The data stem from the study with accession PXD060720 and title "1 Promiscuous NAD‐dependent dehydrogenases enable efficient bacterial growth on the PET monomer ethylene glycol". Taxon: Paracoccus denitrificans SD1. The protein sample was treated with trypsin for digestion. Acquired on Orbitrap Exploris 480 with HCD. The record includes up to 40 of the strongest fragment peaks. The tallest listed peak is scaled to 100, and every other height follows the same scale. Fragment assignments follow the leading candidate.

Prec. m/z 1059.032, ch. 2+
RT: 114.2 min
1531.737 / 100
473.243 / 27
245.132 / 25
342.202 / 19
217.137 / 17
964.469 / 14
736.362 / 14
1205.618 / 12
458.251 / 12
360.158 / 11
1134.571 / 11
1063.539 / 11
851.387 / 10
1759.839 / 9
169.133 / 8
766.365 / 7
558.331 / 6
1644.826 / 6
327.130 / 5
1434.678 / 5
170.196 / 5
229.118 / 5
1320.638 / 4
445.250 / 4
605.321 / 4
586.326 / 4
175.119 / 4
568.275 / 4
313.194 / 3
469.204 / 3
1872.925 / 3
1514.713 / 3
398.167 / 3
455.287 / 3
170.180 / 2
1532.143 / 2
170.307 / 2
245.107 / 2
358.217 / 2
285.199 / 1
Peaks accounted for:
mz,ion
1531.74,y13
473.24,b4
245.13,b2
342.20,internal-IDL
217.14,a2
964.47,y7
736.36,y5
1205.62,y10
458.25,y3
360.16,internal-MID
1134.57,y9
1063.54,y8
851.39,y6
1759.84,y15
766.37,y13^2
558.33,a5
1644.83,y14
327.13,internal-PND
1434.68,y12
229.12,internal-ID
1320.64,y11
445.25,a4
605.32,y4
586.33,b5
175.12,y1
568.28,internal-PNDAAV
469.20,internal-PNDAA
1872.93,y16
1514.71,y13-NH3
398.17,internal-PNDA
358.22,b3
Possible peptides:
1) LMIDLPNDAAVIDMFPWR	99%
Modifications: none
Elemental formula: C97H149N23O26S2
Share of listed intensity explained: 93%
Cleavages seen: 15 of 17
Protein's organism: Paracoccus denitrificans